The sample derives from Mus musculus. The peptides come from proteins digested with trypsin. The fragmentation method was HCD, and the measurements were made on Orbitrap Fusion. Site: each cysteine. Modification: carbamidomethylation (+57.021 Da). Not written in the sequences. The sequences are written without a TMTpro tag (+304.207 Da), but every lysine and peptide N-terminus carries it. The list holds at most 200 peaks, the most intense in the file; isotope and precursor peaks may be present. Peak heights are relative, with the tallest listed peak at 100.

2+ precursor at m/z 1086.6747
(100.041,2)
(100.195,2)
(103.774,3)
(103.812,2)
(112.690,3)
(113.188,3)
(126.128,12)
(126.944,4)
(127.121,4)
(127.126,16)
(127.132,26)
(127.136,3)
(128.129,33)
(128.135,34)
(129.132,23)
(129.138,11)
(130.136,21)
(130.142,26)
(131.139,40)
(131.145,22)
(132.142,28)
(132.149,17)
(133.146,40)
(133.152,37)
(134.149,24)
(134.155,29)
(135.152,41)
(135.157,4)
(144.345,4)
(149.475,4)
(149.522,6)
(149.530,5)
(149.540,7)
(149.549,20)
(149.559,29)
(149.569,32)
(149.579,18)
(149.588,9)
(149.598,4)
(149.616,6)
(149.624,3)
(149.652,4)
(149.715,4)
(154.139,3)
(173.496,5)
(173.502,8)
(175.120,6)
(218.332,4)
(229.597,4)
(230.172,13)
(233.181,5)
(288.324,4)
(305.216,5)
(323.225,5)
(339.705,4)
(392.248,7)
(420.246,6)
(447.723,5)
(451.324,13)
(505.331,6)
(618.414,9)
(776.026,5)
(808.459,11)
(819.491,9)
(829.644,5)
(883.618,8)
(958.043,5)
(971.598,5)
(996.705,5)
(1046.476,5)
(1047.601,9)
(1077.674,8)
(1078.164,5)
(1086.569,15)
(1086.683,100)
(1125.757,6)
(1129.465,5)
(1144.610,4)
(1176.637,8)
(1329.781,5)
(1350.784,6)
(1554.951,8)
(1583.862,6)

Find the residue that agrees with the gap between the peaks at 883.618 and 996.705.
Taking the difference yields 113.087, in agreement with leucine or isoleucine (L/I), residue mass 113.084.

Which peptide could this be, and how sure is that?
{"SLLSNLDEIKK": "near certain"}

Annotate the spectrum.
126.128 -> reporter ion, 127.121 -> reporter ion, 127.126 -> reporter ion, 127.132 -> reporter ion, 127.136 -> reporter ion, 128.129 -> reporter ion, 128.135 -> reporter ion, 129.132 -> reporter ion, 129.138 -> reporter ion, 130.136 -> reporter ion, 130.142 -> reporter ion, 131.139 -> reporter ion, 131.145 -> reporter ion, 132.142 -> reporter ion, 132.149 -> reporter ion, 133.146 -> reporter ion, 133.152 -> reporter ion, 134.149 -> reporter ion, 134.155 -> reporter ion, 135.152 -> reporter ion, 135.157 -> reporter ion, 305.216 -> cleaved tag, 392.248 -> b1, 451.324 -> y1, 505.331 -> b2, 618.414 -> b3, 819.491 -> b5, 883.618 -> y2, 996.705 -> y3, 1047.601 -> b7, 1077.674 -> p-H2O^2, 1125.757 -> y4, 1176.637 -> b8, 1554.951 -> y8